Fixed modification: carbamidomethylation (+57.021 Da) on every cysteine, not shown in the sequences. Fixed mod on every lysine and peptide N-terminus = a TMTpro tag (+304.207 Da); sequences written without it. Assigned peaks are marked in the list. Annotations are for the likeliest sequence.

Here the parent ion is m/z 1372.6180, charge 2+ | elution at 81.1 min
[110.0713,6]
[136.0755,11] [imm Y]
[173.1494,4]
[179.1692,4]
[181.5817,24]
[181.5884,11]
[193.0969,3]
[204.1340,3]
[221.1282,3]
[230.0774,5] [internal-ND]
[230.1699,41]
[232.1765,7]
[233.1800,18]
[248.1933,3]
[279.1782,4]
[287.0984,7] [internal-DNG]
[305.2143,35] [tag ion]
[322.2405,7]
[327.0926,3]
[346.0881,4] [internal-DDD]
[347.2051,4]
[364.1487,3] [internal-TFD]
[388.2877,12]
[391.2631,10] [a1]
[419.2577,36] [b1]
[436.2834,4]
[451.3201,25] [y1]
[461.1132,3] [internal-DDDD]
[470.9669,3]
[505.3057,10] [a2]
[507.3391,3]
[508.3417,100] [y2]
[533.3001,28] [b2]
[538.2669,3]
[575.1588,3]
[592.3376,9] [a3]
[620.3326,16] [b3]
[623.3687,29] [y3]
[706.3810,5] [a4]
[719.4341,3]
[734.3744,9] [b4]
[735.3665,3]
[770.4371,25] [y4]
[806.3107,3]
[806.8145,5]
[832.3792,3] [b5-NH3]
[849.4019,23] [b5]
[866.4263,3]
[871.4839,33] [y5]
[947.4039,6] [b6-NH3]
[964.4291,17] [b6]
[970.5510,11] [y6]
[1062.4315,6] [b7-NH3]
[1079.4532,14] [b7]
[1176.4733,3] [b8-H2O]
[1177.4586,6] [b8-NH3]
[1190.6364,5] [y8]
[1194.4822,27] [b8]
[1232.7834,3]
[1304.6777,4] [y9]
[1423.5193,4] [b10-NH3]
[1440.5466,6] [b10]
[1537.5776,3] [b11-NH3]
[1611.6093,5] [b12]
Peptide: NNSNDDDDMDNGYVTFDGK
Confidence: secure
Modifications: only the fixed ones; Elemental formula: C101[13C]14H172N26[15N]4O45S; Share of listed intensity explained: 74%; Cleavages seen: 17 of 18; Protein match: Translocon component PTEX150 (PF3D7_1436300, Q8ILA1); Observed mass: 2743.221 Da; Order taken from the database: M9-D10

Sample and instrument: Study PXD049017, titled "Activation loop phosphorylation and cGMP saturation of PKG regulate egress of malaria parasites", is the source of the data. Organism: Plasmodium falciparum 3D7. Sample details: strain: 3D7; material: schizonts; treatment: compound 2 for 2 h then washout for 15 min; extract: phosphopeptides (SMOAC TiO2 and Fe-NTA), high pH reversed-phase fraction; tmt mix: PKG-GFP control, pkg T695A and pkg T695E lines (rapamycin treated), 3 biological x 2 technical replicates; fraction: 4. Cleaved with trypsin. Run on Orbitrap Eclipse, fragmented with HCD.